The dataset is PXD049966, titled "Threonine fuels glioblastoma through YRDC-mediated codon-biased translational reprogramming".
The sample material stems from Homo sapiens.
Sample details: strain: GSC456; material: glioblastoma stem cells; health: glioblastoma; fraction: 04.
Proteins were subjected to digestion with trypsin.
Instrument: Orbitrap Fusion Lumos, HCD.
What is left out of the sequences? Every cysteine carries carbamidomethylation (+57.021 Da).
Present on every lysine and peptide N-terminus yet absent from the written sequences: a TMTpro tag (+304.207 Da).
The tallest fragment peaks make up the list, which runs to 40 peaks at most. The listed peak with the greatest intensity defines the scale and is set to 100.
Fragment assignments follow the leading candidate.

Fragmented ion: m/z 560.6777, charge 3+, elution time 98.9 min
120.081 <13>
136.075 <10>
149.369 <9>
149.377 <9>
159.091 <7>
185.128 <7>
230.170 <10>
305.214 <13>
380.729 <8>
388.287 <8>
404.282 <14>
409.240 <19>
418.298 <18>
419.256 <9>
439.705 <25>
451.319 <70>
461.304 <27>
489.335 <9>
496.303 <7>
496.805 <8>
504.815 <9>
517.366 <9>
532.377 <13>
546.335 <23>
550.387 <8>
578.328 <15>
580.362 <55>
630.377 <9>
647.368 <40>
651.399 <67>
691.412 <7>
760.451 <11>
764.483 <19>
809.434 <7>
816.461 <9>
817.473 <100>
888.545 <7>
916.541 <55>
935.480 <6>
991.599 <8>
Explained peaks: y1 +K = 451.319, y2 +E = 580.362, y3 +A = 651.399, y4 +L = 764.483, b1 +N = 419.256, b3 +LD = 647.368, b4 +I = 760.451, b5 +G = 817.473, b6 +V = 916.541, a6 = 888.545, int LA = 185.128, intact tag = 305.214
Suggested sequence: NLDIGVLAEK 0.99
Mods: only the fixed ones
Calculated monoisotopic mass: 1679.0115 Da
Precursor mass error: -0.1 ppm
Protein match: Protein MMS22-like (MMS22L, Q6ZRQ5)
Location: 585-594
Taxon: Homo sapiens
Residues the ladder does not order: L2-D3